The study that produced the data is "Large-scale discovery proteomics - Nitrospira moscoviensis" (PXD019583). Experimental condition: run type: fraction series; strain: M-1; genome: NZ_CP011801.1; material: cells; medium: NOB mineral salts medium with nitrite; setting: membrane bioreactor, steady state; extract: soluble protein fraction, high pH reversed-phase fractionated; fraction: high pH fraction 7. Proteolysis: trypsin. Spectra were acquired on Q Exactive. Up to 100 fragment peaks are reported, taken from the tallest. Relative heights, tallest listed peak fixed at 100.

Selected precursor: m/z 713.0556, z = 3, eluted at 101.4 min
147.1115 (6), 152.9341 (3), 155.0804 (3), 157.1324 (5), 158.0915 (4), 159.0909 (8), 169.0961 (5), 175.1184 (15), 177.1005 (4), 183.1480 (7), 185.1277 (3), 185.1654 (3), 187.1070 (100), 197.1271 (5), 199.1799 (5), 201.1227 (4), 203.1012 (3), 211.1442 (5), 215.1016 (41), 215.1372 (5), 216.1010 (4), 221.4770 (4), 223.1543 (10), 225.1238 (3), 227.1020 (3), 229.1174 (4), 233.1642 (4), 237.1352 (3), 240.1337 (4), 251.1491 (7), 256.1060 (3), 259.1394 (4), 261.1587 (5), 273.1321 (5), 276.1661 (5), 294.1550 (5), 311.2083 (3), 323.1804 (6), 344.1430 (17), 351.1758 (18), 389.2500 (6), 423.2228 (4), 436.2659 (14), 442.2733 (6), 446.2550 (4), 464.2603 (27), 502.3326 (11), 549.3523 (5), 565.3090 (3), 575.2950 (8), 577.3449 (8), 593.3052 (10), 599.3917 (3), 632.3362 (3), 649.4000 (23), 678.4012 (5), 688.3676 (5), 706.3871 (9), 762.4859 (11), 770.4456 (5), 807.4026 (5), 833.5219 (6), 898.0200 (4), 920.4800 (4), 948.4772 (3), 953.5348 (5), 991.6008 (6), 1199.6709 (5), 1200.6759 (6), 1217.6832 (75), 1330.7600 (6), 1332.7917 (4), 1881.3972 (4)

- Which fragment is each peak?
  y1 at 175.1184, y2 at 276.1661, y3 at 389.2500, y4 at 502.3326, y5 at 649.4000, y6 at 762.4859, y7 at 833.5219, y11 at 1217.6832, y12 at 1330.7600, b2 at 215.1016, b3 at 344.1430, b8 at 807.4026, b9 at 920.4800, y1-NH3 at 158.0915, y2-NH3 at 259.1394, y11-H2O at 1199.6709, a2 at 187.1070, internal AI-CO at 157.1324, internal IP-CO at 183.1480, internal AI at 185.1277, internal LT-H2O at 197.1271, internal VE-CO at 201.1227, internal IP at 211.1442, internal LT at 215.1372, internal HI-CO at 223.1543, internal PE at 227.1020, internal VE at 229.1174, internal IF-CO at 233.1642, internal VH at 237.1352, internal HI at 251.1491, internal IF at 261.1587, internal GVH at 294.1550, internal GGVH at 351.1758, y11-H2O M+1 at 1200.6759

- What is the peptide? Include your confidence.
  DVELGGVHIPEGTAIFLLTR (confident, 99%)